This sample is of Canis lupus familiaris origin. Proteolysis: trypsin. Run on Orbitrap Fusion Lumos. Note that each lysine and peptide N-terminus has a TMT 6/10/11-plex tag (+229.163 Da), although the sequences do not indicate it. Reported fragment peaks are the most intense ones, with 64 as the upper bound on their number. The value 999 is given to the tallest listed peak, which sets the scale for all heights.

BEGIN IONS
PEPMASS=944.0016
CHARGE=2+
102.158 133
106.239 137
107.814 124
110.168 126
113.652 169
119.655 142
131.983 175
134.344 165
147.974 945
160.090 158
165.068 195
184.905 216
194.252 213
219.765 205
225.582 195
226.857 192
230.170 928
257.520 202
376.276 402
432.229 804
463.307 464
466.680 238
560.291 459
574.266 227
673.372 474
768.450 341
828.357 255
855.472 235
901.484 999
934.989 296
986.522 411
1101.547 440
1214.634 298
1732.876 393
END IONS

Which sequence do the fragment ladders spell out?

The precursor sits at m/z 944.0016 with charge 2+, so the neutral mass is 1885.989 Da.

From a start of water plus a proton (19.018), the y ions read from the C-terminal end:
y1 376.276: +357.258 = K(+229.16)
y2 463.307: +87.031 = S
y? 768.450: +305.143 = an open gap
y? 855.472: +87.022 = S
y? 986.522: +131.050 = M
y? 1101.547: +115.025 = D
y? 1214.634: +113.087 = L/I
From the last y ion up to MH+: 672.36 = an open gap

Reading the b ions from the N-terminus, with a proton (1.007) as the start:
b2 432.229: +431.222 = possibly A + M, or C + V, or D + S, after taking off the terminal +229.16 (order not shown)
b3 560.291: +128.062 = Q
b4 673.372: +113.081 = L/I
b6 901.484: +228.112 = possibly D + L/I, or E + V, or M + P (order not shown)

Putting the steps together: <gap 431.222>QLLDMS<gap 305.143>SK. This is not a full sequence. Mass does not tell L from I, so L stands for either.

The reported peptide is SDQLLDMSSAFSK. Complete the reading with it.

The gap of 431.222 is [+229.1629]-SD, calculated 431.222.
The gap of 305.143 is SAF, calculated 305.138.
The whole peptide comes to 1885.986 Da, against 1885.989 measured.

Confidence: 0.99
Marked peaks: 376.276 [y1], 463.307 [y2], 768.450 [y5], 855.472 [y6], 986.522 [y7], 1101.547 [y8], 1214.634 [y9], 432.229 [b2], 560.291 [b3], 673.372 [b4], 901.484 [b6], 934.989 [parent-H2O++], 230.170 [tag ion]